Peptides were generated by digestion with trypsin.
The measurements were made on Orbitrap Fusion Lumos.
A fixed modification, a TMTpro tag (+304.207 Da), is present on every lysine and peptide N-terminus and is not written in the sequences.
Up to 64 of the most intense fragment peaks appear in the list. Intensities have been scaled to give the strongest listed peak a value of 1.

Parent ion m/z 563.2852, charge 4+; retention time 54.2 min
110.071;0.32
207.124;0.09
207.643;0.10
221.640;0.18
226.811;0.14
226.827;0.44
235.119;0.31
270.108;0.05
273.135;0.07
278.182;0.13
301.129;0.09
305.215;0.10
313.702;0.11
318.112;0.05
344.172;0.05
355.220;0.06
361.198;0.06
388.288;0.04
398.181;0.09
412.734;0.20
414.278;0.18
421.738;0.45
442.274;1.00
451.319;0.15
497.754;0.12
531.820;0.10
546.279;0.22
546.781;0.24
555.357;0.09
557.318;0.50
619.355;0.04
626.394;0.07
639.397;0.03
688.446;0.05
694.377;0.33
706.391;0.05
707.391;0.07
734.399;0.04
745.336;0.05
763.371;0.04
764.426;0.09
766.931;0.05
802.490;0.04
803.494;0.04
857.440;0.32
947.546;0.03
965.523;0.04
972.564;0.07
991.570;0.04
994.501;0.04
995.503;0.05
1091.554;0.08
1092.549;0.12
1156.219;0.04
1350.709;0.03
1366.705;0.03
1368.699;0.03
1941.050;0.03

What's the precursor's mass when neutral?
2249.112 Da, calculated as (m/z − 1.00728) × 4.

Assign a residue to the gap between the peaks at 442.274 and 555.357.
The spacing comes out at 113.083. That corresponds to leucine or isoleucine (L/I), residue mass 113.084.

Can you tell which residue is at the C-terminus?
The residue is arginine (R).

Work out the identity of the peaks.
y2 (361.198) | y4 (557.318) | y5 (694.377) | y6 (857.440) | y7 (994.501) | y7++ (497.754) | y8 (1091.554) | y8++ (546.279) | b1 (442.274) | b1++ (221.640) | b2 (555.357) | b2++ (278.182) | b3 (626.394) | b3++ (313.702) | b5++ (421.738) | y2-NH3 (344.172) | b4-H2O++ (355.220) | b5-H2O++ (412.734) | a1 (414.278) | internal-PH-CO (207.124) | internal-PH (235.119) | internal-HY-CO (273.135) | internal-HY (301.129) | internal-DMA (318.112) | internal-PHY (398.181) | imm H (110.071) | tag ion (305.215) | y8++ 13C (546.781)

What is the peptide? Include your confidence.
  HIATDMADPHYHPVWR [very high]

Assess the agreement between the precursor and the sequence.
m/z (calc) = 563.2854; error = -0.3 ppm.